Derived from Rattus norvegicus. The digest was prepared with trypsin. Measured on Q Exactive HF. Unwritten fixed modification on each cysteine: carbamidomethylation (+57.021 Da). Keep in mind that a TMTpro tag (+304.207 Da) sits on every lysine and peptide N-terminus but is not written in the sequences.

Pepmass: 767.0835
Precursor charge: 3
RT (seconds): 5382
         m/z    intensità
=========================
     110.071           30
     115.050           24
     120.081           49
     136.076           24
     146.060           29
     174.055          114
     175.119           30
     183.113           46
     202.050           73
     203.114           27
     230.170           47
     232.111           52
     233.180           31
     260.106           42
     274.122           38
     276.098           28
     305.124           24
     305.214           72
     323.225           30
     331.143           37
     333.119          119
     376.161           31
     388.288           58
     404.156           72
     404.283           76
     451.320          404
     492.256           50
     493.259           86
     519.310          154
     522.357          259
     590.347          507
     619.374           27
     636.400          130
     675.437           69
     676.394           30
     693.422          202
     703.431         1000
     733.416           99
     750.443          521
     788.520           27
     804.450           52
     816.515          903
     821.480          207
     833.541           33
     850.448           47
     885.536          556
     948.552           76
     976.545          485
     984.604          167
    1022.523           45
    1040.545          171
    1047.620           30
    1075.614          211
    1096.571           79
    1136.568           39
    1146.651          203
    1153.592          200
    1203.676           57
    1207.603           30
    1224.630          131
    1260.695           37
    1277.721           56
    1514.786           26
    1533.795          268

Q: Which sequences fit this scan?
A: VDAILCVAGGW(+31.99)AGGNAK
Estimated confidence: 90%

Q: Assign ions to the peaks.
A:
- int GG, 115.050
- int CV-CO, 232.111
- int CV, 260.106
- int LC, 274.122
- int GW(+31.99), 276.098
- cleaved tag, 305.214
- int CVA, 331.143
- int GGW(+31.99), 333.119
- int AGGW(+31.99), 404.156
- b1, 404.283
- y1, 451.320
- b2, 519.310
- y2, 522.357
- b3, 590.347
- y3-NH3, 619.374
- y3, 636.400
- a4, 675.437
- y4-NH3, 676.394
- y4, 693.422
- b4, 703.431
- y5-NH3, 733.416
- y5, 750.443
- a5, 788.520
- y6-NH3, 804.450
- b5, 816.515
- y6, 821.480
- a6, 948.552
- b6, 976.545
- y7-NH3, 1022.523
- a7, 1047.620
- b7, 1075.614
- y8, 1096.571
- y9-NH3, 1136.568
- b8, 1146.651
- y9, 1153.592
- b9, 1203.676
- y10-NH3, 1207.603
- y10, 1224.630
- b10, 1260.695

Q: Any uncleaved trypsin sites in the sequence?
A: Zero.